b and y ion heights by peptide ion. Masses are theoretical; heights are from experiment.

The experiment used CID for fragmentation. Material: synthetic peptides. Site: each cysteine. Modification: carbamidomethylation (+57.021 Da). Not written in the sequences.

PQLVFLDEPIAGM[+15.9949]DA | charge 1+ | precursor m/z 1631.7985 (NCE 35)
480.176,50 y5
585.340,130 b5
593.260,30 y6
690.313,999 y7
698.424,300 b6
813.451,619 b7
819.355,330 y8
934.382,90 y9
942.493,809 b8
1039.546,100 b9
1047.466,180 y10
1152.630,619 b10
1194.535,430 y11
1223.667,739 b11
1280.688,240 b12
1293.603,80 y12
1406.687,70 y13
1427.724,290 b13
1534.746,10 y14
1542.751,729 b14

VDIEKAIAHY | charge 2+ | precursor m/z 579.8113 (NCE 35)
182.081,89 y1
215.103,76 b2
293.166,51 b5++
319.140,190 y2
328.187,76 b3
351.700,25 y6++
390.177,190 y3
416.222,63 y7++
420.745,25 b8++
457.229,152 b4
472.764,784 y8++
489.274,999 b9++
503.261,126 y4
530.277,316 y9++
574.298,51 y5
585.324,13 b5
656.361,114 b6
702.393,278 y6
769.445,164 b7
831.436,240 y7
840.483,303 b8
944.520,89 y8
977.541,164 b9
1059.547,25 y9

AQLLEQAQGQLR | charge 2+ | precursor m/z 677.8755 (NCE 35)
200.103,110 b2
288.203,220 y2
313.187,360 b3
416.262,120 y3
426.271,190 b4
465.244,20 y8++
473.283,999 y4
521.786,30 y9++
555.314,260 b5
578.328,450 y10++
601.342,589 y5
642.357,40 y11++
672.379,370 y6
683.372,70 b6
754.409,350 b7
800.437,709 y7
882.468,470 b8
929.480,959 y8
939.489,90 b9
1042.564,490 y9
1067.548,240 b10
1155.648,320 y10
1180.632,210 b11

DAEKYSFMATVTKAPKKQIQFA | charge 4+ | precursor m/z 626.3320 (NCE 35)
187.071,10 b2
237.123,50 y2
316.114,20 b3
347.656,20 b6++
365.182,10 y3
421.190,30 b7++
444.209,20 b4
453.610,40 y12+++
478.266,20 y4
480.287,30 y8++
486.710,20 b8++
487.293,200 y13+++
491.575,20 b13+++
510.972,200 y14+++
515.806,60 y9++
522.229,40 b9++
547.604,20 b15+++
554.652,230 y15+++
572.753,50 b10++
579.853,100 y10++
590.303,70 b16+++
603.675,90 y16+++
606.325,30 y5
607.272,50 b5
630.377,80 y11++
632.685,20 y17+++
672.811,30 b12++
679.911,380 y12++
687.040,40 y18+++
694.304,90 b6
713.382,110 b19+++
730.435,939 y13++
734.420,50 y6
736.858,20 b13++
756.068,300 b20+++
765.954,999 y14++
772.377,180 b14++
796.431,40 y21+++
805.091,180 b21+++
831.474,280 y15++
841.373,340 b7
905.008,20 y16++
948.524,10 y17++
959.567,50 y8
972.413,120 b8
1030.604,40 y9
1043.450,50 b9
1144.498,10 b10

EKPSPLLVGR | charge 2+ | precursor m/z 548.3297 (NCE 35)
232.140,20 y2
258.145,10 b2
327.719,30 y6++
331.209,30 y3
419.761,120 y8++
442.230,20 b4
444.293,30 y4
483.808,50 y9++
539.282,999 b5
654.430,110 y6
741.462,30 y7
838.515,909 y8

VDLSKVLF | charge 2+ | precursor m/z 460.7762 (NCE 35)
166.086,340 y1
215.103,480 b2
279.170,120 y2
328.187,150 b3
353.729,110 y6++
378.239,100 y3
411.242,40 y7++
415.219,80 b4
506.334,130 y4
543.314,30 b5
593.366,430 y5
642.382,120 b6
706.450,999 y6
755.466,629 b7
821.477,160 y7

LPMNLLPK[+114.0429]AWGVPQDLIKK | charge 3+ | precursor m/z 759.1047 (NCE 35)
275.208,37 y2
342.185,49 b3
372.734,12 y6++
388.292,24 y3
421.261,122 y7++
456.228,146 b4
470.795,49 y8++
499.306,37 y9++
501.376,134 y4
511.297,24 b8++
546.815,24 b9++
569.312,268 b5
592.345,134 y10++
616.403,37 y5
627.864,122 y11++
668.366,61 b11++
682.396,756 b6
717.900,110 b12++
744.461,110 y6
748.933,12 y12++
779.448,24 b7
797.459,353 y13++
830.456,49 b14++
841.514,999 y7
854.001,427 y14++
887.969,37 b15++
910.543,195 y15++
940.583,85 y8
944.511,24 b16++
967.565,353 y16++
997.604,292 y9
1001.053,37 b17++
1021.586,49 b8
1033.085,219 y17++
1065.101,37 b18++
1081.611,122 y18++
1092.623,73 b9
1183.683,98 y10
1254.720,49 y11
1434.793,49 b12
1593.911,24 y13

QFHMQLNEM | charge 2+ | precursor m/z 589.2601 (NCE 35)
279.101,135 y2
393.144,173 y3
413.193,38 b3
450.213,96 b7++
506.228,788 y4
514.735,999 b8++
525.231,192 y8++
544.234,96 b4
634.286,38 y5
672.292,135 b5
765.327,38 y6
785.376,269 b6
899.419,307 b7
902.386,38 y7
1028.462,135 b8

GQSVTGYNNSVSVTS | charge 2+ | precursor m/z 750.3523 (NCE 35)
273.119,32 b3
306.166,48 y3
372.188,145 b4
393.198,306 y4
473.235,113 b5
492.266,64 y5
530.257,81 b6
579.298,129 y6
693.341,918 y7
807.384,950 y8
921.406,129 b9
970.448,97 y9
1008.438,129 b10
1027.469,258 y10
1107.506,999 b11
1128.517,612 y11
1194.539,161 b12
1293.607,853 b13